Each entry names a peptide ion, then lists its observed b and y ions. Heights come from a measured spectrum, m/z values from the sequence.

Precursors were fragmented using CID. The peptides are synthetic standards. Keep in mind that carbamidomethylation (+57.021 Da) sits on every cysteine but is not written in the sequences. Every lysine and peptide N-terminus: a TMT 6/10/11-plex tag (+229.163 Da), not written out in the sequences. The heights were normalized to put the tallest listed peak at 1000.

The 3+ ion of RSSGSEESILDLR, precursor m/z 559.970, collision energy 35
175.119; 36 y(1)
288.203; 1000 y(2)
516.314; 36 y(4)
525.257; 71 b(8) 2+
581.799; 71 b(9) 2+
695.854; 71 b(11) 2+
704.389; 36 b(5)

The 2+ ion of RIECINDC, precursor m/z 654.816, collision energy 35
294.075; 20 y(2)
386.271; 20 b(1)
394.718; 20 b(4) 2+
408.118; 10 y(3)
499.355; 10 b(2)
508.281; 70 b(6) 2+
521.202; 10 y(4)
565.795; 1000 b(7) 2+
628.398; 40 b(3)
681.233; 10 y(5)
901.513; 30 b(5)
1015.556; 20 b(6)
1130.583; 20 b(7)

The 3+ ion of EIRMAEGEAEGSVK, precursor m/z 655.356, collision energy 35
314.703; 86 b(3) 2+
359.213; 138 b(1)
374.724; 17 y(5) 2+
376.276; 638 y(1)
380.223; 34 b(4) 2+
415.741; 103 b(5) 2+
472.297; 86 b(2)
474.764; 69 y(7) 2+
475.344; 259 y(2)
480.263; 466 b(6) 2+
503.274; 34 y(8) 2+
508.773; 155 b(7) 2+
562.376; 224 y(3)
567.796; 52 y(9) 2+
573.295; 896 b(8) 2+
603.314; 86 y(10) 2+
608.813; 293 b(9) 2+
619.398; 1000 y(4)
628.398; 310 b(3)
668.834; 69 y(11) 2+
673.335; 672 b(10) 2+
701.845; 224 b(11) 2+
745.361; 310 b(12) 2+
746.885; 155 y(12) 2+
748.440; 276 y(5)
759.438; 69 b(4)
794.896; 172 b(13) 2+
803.427; 569 y(13) 2+
819.477; 396 y(6)
830.476; 52 b(5)
948.520; 17 y(7)
959.518; 69 b(6)
1005.541; 224 y(8)
1134.584; 34 y(9)
1145.582; 69 b(8)
1205.621; 17 y(10)
1216.619; 34 b(9)
1336.662; 17 y(11)
1345.662; 34 b(10)
1588.784; 17 b(13)

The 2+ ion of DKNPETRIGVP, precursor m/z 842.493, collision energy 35
345.197; 60 b(1)
521.800; 10 b(5) 2+
541.346; 20 y(5)
572.324; 20 b(6) 2+
642.393; 330 y(6)
650.375; 140 b(7) 2+
670.398; 440 y(10) 2+
702.455; 40 b(2)
706.917; 60 b(8) 2+
735.427; 400 b(9) 2+
771.436; 420 y(7)
784.962; 1000 b(10) 2+
816.498; 130 b(3)
868.489; 90 y(8)
913.551; 10 b(4)
982.532; 30 y(9)
1042.593; 300 b(5)
1143.641; 10 b(6)
1339.790; 70 y(10)

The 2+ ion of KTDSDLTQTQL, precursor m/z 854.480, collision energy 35
260.160; 10 y(2)
361.208; 40 y(3)
489.267; 30 y(4)
503.284; 730 b(5) 2+
559.827; 150 b(6) 2+
587.428; 110 b(1)
590.314; 30 y(5)
610.350; 270 b(7) 2+
674.380; 870 b(8) 2+
688.476; 40 b(2)
703.398; 360 y(6)
724.904; 630 b(9) 2+
788.933; 1000 b(10) 2+
803.503; 660 b(3)
890.535; 50 b(4)
905.457; 60 y(8)
1005.562; 550 b(5)
1118.646; 290 b(6)
1121.532; 10 y(10)
1219.693; 250 b(7)
1347.752; 250 b(8)
1448.800; 100 b(9)

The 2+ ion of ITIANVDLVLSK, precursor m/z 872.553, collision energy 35
343.254; 330 b(1)
376.276; 270 y(1)
444.302; 410 b(2)
463.308; 490 y(2)
557.386; 420 b(3)
558.845; 130 y(8) 2+
576.392; 700 y(3)
628.423; 460 b(4)
675.460; 320 y(4)
742.466; 450 b(5)
788.544; 1000 y(5)
841.534; 470 b(6)
903.571; 550 y(6)
956.561; 910 b(7)
1002.640; 230 y(7)
1069.646; 320 b(8)
1116.683; 410 y(8)
1168.714; 470 b(9)
1187.720; 630 y(9)
1281.798; 250 b(10)
1300.804; 220 y(10)
1368.830; 90 b(11)
1401.851; 600 y(11)

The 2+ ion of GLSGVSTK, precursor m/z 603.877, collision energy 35
287.192; 370 b(1)
360.726; 40 y(5) 2+
376.276; 1000 y(1)
400.276; 520 b(2)
404.242; 340 y(6) 2+
477.323; 310 y(2)
487.308; 410 b(3)
544.329; 460 b(4)
564.355; 930 y(3)
643.398; 570 b(5)
663.424; 180 y(4)
720.445; 500 y(5)
730.430; 310 b(6)
807.477; 970 y(6)
831.477; 260 b(7)
920.561; 160 y(7)

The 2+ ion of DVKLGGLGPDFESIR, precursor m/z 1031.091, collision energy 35
345.197; 40 b(1)
375.235; 60 y(3)
444.266; 20 b(2)
504.278; 20 y(4)
571.371; 20 b(7) 2+
599.882; 20 b(8) 2+
651.346; 540 y(5)
705.922; 100 b(10) 2+
779.456; 50 b(11) 2+
801.523; 130 b(3)
809.462; 50 y(13) 2+
843.977; 40 b(12) 2+
858.996; 1000 y(14) 2+
863.426; 40 y(7)
887.493; 60 b(13) 2+
914.608; 100 b(4)
920.447; 110 y(8)
944.035; 60 b(14) 2+
971.629; 70 b(5)
1090.553; 50 y(10)
1141.734; 90 b(7)
1147.574; 140 y(11)
1198.756; 50 b(8)
1260.658; 100 y(12)
1410.836; 490 b(10)
1557.904; 10 b(11)
1617.916; 40 y(13)
1686.947; 70 b(12)
1716.985; 40 y(14)
1887.063; 50 b(14)